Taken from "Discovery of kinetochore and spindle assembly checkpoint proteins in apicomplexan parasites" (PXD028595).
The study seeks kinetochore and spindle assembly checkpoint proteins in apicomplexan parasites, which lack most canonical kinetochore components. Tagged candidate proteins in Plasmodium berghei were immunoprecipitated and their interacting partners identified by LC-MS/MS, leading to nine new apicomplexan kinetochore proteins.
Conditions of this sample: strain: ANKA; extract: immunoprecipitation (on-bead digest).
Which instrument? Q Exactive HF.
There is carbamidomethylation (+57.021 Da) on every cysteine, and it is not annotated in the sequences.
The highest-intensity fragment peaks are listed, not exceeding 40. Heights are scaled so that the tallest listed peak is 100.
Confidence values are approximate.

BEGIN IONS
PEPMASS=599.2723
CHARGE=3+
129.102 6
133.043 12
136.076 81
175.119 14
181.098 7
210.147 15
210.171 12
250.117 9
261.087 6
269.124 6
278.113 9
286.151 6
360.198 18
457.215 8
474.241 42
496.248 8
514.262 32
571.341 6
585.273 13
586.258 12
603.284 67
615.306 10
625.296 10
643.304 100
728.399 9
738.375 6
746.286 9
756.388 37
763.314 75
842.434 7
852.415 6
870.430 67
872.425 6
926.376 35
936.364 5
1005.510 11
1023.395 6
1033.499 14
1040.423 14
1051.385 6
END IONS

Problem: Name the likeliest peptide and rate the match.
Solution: {"ERIDEINYCENGQR": 0.99}

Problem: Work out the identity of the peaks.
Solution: y1 +R 175.119, y3 +GQ 360.198, y4 +N 474.241, y5 +E 603.284, y6 +C 763.314, y7 +Y 926.376, y8 +N 1040.423, b2 +ER 286.151, b4 +ID 514.262, b5 +E 643.304, b6 +I 756.388, b7 +N 870.430, b8 +Y 1033.499, y4-NH3 457.215, y5-H2O 585.273, y5-NH3 586.258, y6-NH3 746.286, y8-NH3 1023.395, b2-NH3 269.124, b4-H2O 496.248, b5-H2O 625.296, b6-H2O 738.375, b7-H2O 852.415, a5 615.306, a6 728.399, a7 842.434, a8 1005.510, int NY-CO 250.117, int NY 278.113, imm. C(cam) 133.043, imm. Y 136.076

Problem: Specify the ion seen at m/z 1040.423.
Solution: The annotation at m/z 1040.423 is y8, which stands for the last 8 residues (NYCENGQR), charge 1+.